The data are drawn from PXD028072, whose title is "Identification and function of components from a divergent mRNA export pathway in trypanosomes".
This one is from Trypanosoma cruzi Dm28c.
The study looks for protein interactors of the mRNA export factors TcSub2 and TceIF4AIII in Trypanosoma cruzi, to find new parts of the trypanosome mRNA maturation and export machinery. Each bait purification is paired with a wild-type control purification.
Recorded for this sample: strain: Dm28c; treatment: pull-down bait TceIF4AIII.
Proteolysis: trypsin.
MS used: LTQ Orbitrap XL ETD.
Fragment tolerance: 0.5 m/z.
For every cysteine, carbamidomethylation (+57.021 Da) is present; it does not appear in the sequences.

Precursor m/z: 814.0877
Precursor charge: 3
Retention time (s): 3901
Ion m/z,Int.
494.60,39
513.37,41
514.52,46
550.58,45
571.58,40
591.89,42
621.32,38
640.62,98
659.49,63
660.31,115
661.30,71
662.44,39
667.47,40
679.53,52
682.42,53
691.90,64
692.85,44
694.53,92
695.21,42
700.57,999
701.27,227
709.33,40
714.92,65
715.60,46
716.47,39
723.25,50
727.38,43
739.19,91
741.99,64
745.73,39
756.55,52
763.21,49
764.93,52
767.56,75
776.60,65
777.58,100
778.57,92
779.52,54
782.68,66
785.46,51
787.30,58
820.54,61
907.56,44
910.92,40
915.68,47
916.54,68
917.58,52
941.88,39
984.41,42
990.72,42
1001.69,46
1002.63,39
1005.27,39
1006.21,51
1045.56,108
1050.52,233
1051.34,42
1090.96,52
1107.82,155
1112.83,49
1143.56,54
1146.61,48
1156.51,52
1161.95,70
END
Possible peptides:
- LLDPPLHEFVPHEDAAQAELAK (very strong)
PTMs: none
Calculated mass: 2439.2434 Da
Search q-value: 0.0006
Protein's organism: Trypanosoma cruzi
Observed mass: 2439.241 Da
Fragment ions:
- y12²⁺, 640.62
- y6, 659.49
- y19-H2O³⁺, 694.53
- y19³⁺, 700.57
- y20³⁺, 739.19
- b8, 915.68
- y9, 916.54
- y10, 1045.56
- y19²⁺, 1050.52
- y20²⁺, 1107.82